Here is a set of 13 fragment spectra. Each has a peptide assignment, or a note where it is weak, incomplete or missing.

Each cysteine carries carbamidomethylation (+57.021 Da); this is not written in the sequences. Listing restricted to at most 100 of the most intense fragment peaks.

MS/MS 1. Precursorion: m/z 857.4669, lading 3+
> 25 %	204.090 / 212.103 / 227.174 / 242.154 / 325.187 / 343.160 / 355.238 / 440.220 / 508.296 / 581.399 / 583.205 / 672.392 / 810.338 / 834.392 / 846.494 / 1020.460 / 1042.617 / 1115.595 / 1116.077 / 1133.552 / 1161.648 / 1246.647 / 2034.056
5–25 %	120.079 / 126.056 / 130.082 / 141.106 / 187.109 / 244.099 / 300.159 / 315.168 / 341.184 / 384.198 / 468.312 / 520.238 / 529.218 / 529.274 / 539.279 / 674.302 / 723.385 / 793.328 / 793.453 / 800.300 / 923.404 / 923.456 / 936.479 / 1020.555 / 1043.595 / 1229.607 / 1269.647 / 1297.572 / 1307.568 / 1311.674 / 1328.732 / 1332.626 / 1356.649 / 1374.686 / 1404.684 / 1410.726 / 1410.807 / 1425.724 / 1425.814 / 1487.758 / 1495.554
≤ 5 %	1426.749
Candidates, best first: none found

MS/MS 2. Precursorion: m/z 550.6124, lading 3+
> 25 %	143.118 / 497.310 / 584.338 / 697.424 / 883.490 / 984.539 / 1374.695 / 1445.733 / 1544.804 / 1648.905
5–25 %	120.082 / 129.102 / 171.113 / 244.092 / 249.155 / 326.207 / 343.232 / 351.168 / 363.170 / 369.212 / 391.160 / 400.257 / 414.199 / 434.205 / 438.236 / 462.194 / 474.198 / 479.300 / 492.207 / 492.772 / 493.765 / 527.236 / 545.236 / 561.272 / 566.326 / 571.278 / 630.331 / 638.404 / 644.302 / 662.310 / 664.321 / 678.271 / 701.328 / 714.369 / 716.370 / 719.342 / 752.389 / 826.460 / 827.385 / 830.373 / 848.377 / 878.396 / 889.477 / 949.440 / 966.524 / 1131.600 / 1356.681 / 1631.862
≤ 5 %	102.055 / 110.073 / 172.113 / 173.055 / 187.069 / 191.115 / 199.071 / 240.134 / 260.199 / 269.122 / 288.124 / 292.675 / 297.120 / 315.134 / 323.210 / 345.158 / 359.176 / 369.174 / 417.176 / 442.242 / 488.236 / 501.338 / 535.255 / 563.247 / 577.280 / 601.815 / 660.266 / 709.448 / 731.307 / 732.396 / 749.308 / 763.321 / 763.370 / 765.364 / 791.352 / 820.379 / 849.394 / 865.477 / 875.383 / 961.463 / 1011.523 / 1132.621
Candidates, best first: none found

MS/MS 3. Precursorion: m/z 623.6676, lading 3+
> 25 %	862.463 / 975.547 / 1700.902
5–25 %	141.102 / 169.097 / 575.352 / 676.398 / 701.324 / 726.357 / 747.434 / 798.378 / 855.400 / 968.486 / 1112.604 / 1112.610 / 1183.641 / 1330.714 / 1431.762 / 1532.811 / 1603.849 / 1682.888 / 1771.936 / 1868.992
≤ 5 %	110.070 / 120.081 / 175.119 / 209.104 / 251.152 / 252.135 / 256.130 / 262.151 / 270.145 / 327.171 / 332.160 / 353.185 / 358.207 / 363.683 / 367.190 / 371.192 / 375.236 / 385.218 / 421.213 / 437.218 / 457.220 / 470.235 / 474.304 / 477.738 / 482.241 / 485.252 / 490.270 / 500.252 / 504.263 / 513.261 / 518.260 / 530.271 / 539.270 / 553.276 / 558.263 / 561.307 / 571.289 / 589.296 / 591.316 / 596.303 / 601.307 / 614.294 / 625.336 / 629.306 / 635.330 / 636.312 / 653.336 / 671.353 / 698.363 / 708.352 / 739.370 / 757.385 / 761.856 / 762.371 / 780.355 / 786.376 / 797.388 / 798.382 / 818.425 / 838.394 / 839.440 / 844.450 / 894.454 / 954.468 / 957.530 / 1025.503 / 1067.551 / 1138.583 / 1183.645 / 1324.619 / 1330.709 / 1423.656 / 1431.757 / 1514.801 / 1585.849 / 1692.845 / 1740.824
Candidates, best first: unassigned

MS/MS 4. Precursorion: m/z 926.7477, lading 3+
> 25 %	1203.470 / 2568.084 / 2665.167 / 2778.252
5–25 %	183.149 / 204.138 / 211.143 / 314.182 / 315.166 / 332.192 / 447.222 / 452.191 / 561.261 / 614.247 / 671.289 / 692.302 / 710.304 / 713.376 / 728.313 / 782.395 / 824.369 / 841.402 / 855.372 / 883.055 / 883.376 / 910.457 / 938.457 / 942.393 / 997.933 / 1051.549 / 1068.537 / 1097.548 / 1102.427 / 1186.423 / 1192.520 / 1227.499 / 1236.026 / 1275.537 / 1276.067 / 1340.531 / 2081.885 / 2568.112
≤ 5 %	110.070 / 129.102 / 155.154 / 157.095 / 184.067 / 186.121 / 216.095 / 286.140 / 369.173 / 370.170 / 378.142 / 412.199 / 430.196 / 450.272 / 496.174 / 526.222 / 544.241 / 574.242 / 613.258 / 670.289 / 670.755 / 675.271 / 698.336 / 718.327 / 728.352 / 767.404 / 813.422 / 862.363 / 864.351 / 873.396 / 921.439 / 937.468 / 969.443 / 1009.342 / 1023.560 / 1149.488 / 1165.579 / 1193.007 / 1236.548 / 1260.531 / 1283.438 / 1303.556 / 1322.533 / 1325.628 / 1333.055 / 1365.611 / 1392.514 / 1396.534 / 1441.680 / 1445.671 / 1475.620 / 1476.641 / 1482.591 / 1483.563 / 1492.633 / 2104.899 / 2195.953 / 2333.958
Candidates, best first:
1. NVYNASSHSTSGFASTFGEDNSGNSLK [speculative]
Ions assigned:
110.070: imm. H
129.102: y1-H2O
186.121: a2
544.241: b5-H2O
718.327: b7-H2O
855.372: b8-H2O
873.396: b8
942.393: b9-H2O
1192.520: y24-H2O 2+
1193.007: y24-NH3 2+
1492.633: b15-H2O

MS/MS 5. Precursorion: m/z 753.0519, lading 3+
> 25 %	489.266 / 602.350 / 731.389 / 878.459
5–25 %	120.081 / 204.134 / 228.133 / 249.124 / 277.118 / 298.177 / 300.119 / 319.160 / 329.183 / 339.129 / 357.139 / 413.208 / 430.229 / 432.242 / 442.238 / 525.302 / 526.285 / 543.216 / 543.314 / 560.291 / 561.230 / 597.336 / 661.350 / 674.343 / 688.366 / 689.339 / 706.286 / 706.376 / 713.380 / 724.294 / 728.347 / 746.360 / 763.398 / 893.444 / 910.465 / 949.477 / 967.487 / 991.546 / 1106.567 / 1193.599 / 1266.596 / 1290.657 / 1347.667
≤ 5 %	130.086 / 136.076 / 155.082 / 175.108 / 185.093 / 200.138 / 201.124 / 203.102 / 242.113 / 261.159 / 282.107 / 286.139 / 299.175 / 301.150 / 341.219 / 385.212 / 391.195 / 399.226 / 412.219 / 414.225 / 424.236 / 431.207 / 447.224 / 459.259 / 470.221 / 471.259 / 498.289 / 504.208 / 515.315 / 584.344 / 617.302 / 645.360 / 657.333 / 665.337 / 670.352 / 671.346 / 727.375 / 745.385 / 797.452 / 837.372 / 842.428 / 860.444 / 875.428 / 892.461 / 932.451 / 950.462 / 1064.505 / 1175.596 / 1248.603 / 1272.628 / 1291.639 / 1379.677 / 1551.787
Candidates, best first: none found

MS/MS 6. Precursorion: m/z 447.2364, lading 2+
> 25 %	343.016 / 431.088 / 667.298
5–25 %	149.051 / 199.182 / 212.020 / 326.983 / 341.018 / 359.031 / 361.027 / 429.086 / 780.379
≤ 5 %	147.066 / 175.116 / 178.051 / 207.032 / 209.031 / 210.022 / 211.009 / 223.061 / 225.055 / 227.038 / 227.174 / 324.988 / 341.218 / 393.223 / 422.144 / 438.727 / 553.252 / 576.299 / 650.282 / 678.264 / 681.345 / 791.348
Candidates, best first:
1. LLNCFAR [fair]
Ions assigned:
175.116: y1
199.182: a2
227.174: b2
341.218: b3
393.223: y3
422.144: int(NCF)
553.252: y4
667.298: y5
780.379: y6

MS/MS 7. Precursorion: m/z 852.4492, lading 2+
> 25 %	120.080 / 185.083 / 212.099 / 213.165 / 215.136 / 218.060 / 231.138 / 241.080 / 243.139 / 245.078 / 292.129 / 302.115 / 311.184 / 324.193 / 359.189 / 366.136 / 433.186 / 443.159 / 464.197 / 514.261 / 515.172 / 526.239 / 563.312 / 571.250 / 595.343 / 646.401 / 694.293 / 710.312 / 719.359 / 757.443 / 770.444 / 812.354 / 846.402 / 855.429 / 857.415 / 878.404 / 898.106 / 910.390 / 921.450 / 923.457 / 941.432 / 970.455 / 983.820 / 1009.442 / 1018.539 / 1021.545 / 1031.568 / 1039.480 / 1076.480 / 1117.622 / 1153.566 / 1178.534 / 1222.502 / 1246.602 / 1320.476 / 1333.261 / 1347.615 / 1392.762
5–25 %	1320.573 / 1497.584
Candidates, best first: no reliable match

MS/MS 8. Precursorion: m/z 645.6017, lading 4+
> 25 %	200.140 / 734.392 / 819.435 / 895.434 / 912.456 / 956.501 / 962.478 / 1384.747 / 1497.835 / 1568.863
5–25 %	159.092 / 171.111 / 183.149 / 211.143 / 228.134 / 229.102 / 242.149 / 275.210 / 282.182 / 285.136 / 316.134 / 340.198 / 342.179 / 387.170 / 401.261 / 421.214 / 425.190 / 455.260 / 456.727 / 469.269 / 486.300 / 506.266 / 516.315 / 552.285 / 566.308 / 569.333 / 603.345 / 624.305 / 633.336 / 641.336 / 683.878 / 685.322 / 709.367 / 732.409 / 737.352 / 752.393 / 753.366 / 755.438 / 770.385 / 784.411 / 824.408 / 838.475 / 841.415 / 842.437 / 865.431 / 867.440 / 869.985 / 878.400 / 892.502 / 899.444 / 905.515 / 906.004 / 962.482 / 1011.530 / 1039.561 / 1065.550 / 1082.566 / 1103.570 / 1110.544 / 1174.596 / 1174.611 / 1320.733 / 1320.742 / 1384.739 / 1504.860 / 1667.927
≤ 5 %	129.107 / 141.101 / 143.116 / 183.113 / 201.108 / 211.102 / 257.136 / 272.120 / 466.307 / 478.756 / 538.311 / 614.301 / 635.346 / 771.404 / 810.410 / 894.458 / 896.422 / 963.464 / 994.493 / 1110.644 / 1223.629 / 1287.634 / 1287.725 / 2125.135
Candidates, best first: unknown

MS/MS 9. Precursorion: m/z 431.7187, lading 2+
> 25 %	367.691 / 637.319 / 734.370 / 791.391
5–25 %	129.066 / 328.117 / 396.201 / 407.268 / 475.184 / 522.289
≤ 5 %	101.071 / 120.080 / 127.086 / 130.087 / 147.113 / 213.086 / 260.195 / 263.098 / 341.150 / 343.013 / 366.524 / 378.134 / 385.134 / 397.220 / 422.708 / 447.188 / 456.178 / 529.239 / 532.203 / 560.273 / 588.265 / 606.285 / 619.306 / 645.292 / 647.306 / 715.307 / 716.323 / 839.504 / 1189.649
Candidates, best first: not identified

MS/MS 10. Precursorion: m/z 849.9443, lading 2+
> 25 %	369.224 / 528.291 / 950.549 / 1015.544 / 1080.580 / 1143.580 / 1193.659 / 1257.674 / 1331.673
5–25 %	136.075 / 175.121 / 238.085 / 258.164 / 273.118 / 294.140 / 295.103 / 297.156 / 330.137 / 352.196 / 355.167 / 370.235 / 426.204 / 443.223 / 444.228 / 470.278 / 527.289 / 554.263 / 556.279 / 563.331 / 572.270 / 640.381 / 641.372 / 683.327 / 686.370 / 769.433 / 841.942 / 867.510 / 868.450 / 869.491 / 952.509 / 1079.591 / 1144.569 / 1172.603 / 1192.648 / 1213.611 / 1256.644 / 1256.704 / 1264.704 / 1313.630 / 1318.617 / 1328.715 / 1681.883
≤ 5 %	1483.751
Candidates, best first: no reliable match

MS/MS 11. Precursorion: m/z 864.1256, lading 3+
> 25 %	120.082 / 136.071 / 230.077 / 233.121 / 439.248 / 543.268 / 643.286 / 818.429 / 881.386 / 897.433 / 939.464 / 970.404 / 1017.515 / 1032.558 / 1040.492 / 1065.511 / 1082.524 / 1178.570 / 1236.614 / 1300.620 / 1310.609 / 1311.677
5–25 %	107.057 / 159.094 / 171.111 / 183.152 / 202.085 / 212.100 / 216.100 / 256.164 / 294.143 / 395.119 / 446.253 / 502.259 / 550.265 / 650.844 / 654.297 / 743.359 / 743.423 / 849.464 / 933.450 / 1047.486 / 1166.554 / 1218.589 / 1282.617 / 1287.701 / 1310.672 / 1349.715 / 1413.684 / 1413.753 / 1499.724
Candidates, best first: not identified

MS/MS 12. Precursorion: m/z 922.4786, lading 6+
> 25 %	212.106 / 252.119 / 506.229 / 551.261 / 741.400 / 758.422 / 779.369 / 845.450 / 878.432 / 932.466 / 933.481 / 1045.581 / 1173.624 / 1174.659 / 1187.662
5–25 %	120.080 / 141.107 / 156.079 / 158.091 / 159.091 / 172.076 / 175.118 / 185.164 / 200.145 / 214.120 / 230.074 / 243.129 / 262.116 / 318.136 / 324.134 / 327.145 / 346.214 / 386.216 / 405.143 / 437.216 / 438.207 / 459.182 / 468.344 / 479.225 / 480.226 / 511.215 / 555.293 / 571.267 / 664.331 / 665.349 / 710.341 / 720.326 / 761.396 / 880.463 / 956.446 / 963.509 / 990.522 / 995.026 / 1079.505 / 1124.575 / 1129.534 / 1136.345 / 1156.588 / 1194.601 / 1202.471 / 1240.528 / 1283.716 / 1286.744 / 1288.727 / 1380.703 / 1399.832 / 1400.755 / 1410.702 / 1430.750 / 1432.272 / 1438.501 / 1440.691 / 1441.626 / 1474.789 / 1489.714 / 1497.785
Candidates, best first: not identified

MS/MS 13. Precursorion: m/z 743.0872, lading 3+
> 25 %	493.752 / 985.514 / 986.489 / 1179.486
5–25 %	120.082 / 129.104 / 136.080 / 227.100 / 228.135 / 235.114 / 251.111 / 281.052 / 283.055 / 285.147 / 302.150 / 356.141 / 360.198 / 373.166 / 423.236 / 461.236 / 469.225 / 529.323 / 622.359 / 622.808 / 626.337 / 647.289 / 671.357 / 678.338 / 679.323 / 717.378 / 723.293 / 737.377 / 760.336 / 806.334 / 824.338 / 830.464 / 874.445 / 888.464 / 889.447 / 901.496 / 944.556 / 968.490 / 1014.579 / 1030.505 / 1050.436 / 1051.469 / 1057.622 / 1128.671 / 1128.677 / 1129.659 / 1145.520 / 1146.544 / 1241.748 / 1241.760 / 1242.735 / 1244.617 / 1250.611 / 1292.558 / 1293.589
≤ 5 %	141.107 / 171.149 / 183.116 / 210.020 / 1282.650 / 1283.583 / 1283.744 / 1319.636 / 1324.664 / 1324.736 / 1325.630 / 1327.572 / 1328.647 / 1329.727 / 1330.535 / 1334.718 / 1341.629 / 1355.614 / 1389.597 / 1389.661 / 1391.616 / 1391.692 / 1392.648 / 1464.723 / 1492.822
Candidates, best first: no peptide assigned

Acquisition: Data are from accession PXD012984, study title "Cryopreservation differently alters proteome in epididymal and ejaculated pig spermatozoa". Source organism: Sus scrofa domesticus. Conditions of this sample: material: spermatozoa. Peptides were produced with trypsin as the protease. Acquired on TripleTOF 5600.